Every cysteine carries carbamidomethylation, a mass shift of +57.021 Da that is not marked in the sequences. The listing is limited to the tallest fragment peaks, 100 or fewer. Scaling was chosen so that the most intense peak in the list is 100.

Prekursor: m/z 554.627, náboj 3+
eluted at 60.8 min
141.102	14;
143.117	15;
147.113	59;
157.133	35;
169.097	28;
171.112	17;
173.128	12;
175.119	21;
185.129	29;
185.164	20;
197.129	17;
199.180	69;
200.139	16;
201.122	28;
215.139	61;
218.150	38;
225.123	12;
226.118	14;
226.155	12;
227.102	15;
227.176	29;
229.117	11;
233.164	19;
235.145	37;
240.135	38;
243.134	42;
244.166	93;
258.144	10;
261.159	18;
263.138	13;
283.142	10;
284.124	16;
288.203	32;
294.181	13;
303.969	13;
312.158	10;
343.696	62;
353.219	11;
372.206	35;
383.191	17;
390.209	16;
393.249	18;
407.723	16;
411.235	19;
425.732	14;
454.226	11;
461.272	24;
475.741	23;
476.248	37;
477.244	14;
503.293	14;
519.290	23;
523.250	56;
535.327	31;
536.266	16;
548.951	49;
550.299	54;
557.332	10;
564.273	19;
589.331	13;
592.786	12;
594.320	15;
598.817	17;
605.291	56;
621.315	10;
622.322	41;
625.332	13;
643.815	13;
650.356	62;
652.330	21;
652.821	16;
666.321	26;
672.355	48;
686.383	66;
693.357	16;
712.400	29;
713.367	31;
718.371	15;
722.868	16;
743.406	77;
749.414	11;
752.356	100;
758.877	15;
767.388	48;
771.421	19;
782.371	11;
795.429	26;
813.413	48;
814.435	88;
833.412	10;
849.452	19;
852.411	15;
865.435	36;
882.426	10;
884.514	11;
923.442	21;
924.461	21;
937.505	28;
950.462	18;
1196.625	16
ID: KGDLLNAHYDGFLAK
Conf.: secure
Mods: none | Protein match: peptidylprolyl isomerase (FKBP7, F6RD06) | Organism: Bos taurus | Observed mass: 1660.859 Da
Assigned peaks: 147.113 (y1) | 218.150 (y2) | 535.327 (y5) | 650.356 (y6) | 813.413 (y7) | 950.462 (y8) | 475.741 (y8++) | 767.388 (y14++) | 712.400 (b7) | 849.452 (b8) | 564.273 (b10++) | 592.786 (b11++) | 666.321 (b12++) | 722.868 (b13++) | 200.139 (y2-H2O) | 201.122 (y2-NH3) | 461.272 (y4-NH3) | 672.355 (y12-H2O++) | 758.877 (y14-NH3++) | 169.097 (b2-NH3) | 283.142 (b3-H2O) | 284.124 (b3-NH3) | 548.951 (parent-NH3+++)

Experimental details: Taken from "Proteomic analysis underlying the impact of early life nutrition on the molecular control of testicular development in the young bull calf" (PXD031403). The sample was sourced from Bos taurus. Experimental condition: material: testes parenchyma. Digestion: trypsin. Instrument: Q Exactive, HCD.